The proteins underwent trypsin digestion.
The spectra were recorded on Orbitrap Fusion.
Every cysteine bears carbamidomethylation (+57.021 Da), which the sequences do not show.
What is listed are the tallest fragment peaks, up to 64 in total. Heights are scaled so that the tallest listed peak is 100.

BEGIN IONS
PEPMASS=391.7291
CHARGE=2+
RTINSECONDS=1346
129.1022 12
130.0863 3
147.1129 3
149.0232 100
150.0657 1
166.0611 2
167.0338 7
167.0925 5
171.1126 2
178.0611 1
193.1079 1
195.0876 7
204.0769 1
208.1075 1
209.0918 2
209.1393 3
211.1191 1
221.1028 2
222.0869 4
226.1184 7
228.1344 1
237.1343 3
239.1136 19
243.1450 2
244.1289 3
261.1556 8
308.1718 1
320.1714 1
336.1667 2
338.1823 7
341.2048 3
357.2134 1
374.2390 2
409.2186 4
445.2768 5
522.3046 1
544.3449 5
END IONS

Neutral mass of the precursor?
The neutral mass is 781.444 Da, from (m/z − 1.00728) × 2.

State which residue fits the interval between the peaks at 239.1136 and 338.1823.
The step is 99.0687; valine (V) has residue mass 99.0684 and matches it.

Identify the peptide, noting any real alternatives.
THVALNK - 99%

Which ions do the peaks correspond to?
y1 147.11, y2 261.16, y3 374.24, y4 445.28, y5 544.34, y6^2+ 341.20, b2 239.11, b3 338.18, b4 409.22, b5 522.30, y1-H2O 129.10, y1-NH3 130.09, y2-H2O 243.15, y2-NH3 244.13, y3-NH3 357.21, b2-H2O 221.10, b3-H2O 320.17, a2 211.12, int(HVA) 308.17

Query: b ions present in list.
b2, b3, b4 and b5.

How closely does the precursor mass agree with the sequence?
theoretical_mz=391.7296; error=-1.3 ppm.

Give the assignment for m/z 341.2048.
What appears at m/z 341.2048 is y6^2+, namely the last 6 residues (HVALNK), charge 2+.

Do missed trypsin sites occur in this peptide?
The peptide contains none.